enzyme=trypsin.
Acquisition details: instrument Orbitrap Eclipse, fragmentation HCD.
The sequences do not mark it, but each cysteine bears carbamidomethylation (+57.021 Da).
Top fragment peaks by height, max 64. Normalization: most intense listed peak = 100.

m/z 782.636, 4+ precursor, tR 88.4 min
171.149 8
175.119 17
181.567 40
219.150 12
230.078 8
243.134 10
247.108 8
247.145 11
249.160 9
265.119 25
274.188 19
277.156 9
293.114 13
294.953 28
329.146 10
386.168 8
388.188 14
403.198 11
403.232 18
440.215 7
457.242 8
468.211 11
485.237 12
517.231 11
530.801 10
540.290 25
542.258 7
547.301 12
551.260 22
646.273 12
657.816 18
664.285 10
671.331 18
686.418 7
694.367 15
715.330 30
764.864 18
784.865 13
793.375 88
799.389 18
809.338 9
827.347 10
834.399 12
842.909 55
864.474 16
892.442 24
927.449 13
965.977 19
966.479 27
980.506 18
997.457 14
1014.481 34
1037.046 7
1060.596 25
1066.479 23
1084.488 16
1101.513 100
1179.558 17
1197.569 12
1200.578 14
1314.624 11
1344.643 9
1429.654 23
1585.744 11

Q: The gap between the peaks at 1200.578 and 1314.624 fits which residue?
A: The gap equals 114.046 and corresponds to asparagine (N), which has a residue mass of 114.043.

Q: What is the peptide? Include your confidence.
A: EYLEEYK(ac)SLFVVGVDNVSSQQMHEVR - 99%

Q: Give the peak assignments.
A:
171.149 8 ?
175.119 17 y1
181.567 40 ?
219.150 12 int(FV-CO)
230.078 8 int(DN)
243.134 10 int(LE)
247.108 8 ?
247.145 11 int(FV)
249.160 9 int(YL-CO)
265.119 25 a2
274.188 19 y2
277.156 9 int(YL)
293.114 13 b2
294.953 28 ?
329.146 10 int(VDN)
386.168 8 int(GVDN)
388.188 14 b3-H2O
403.198 11 ?
403.232 18 y3
440.215 7 ?
457.242 8 ?
468.211 11 ?
485.237 12 ?
517.231 11 b4-H2O
530.801 10 ?
540.290 25 y4
542.258 7 y9-H2O^2
547.301 12 ?
551.260 22 y9^2
646.273 12 b5-H2O
657.816 18 y11^2
664.285 10 b5
671.331 18 y5
686.418 7 ?
694.367 15 ?
715.330 30 y12^2
764.864 18 y13^2
784.865 13 y14-NH3^2
793.375 88 y14^2
799.389 18 y6
809.338 9 b6-H2O
827.347 10 b6
834.399 12 y15-NH3^2
842.909 55 y15^2
864.474 16 ?
892.442 24 y16^2
927.449 13 y7
965.977 19 y17^2
966.479 27 y17^2 isotope
980.506 18 ?
997.457 14 b7
1014.481 34 y8
1037.046 7 ?
1060.596 25 ?
1066.479 23 b8-H2O
1084.488 16 b8
1101.513 100 y9
1179.558 17 b9-H2O
1197.569 12 b9
1200.578 14 y10
1314.624 11 y11
1344.643 9 b10
1429.654 23 y12
1585.744 11 y14

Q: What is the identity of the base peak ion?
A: You are looking at y9 at m/z 1101.513, which corresponds to the last 9 residues (SSQQMHEVR), charge 1+.

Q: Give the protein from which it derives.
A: Large ribosomal subunit protein uL10 (RPP0, P05317), residues 17 to 42.

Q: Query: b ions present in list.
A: b2, b5, b6, b7, b8, b9 and b10.

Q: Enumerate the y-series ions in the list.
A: y1, y2, y3, y4, y5, y6, y7, y8, y9, y10, y11, y12, y13, y14, y15, y16 and y17.